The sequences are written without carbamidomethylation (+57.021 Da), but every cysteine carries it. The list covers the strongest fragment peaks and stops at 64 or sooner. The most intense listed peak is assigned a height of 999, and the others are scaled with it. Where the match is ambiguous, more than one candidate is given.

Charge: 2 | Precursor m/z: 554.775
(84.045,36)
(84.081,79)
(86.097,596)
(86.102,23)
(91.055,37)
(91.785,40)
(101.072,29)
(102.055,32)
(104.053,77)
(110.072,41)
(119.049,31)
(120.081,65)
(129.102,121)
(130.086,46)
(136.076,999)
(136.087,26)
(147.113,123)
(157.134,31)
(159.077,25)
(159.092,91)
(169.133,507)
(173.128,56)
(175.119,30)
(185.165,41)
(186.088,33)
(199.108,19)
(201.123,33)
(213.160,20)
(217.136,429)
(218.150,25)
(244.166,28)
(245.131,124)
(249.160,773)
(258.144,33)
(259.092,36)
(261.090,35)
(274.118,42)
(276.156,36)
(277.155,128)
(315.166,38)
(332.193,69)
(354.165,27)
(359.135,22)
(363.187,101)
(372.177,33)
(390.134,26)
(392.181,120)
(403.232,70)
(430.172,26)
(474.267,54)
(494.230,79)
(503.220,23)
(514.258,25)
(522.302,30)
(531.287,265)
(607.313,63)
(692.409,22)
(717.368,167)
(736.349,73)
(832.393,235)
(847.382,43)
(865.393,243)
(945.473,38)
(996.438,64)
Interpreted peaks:
y1	147.113
y2	218.150
y3	332.193
y4	403.232
y5	474.267
y6	531.287
y7	717.368
y8	832.393
y9	945.473
b2	277.155
b3	392.181
y1-H2O	129.102
y1-NH3	130.086
y2-NH3	201.123
y3-NH3	315.166
y6-NH3	514.258
a2	249.160
int(AN)	186.088
int(DWG)	359.135
int(DWGA)	430.172
Imm-K-NH3	84.081
Imm-L/I	86.097
Imm-Y	136.076
Imm-W	159.092
Assignment: YLDWGAANAK
Assignment confidence: 99%
Formula: C51H73N13O15
Calculated monoisotopic mass: 1107.5349 Da
Intensity explained: 60%
From protein: Gamma-crystallin B (Crygb, P04344)
Protein positions: 155-164
Organism: Mus musculus
Likely also present: LMEEIMSEK (2+, m/z 555.26): b2 245.131, y2 276.156, y3 363.187, y4 494.230, b4 503.220, y5 607.313, y6 736.349, y7 865.393, y8 996.438

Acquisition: Derived from Mus musculus. Experimental condition: material: retina; genotype: wild type; health: healthy; time: postnatal day 38; setting: dark rearing to postnatal day 28, then cyclic light rearing for 9 days; sex: female. enzyme=trypsin. Acquisition details: instrument Q Exactive, fragmentation HCD.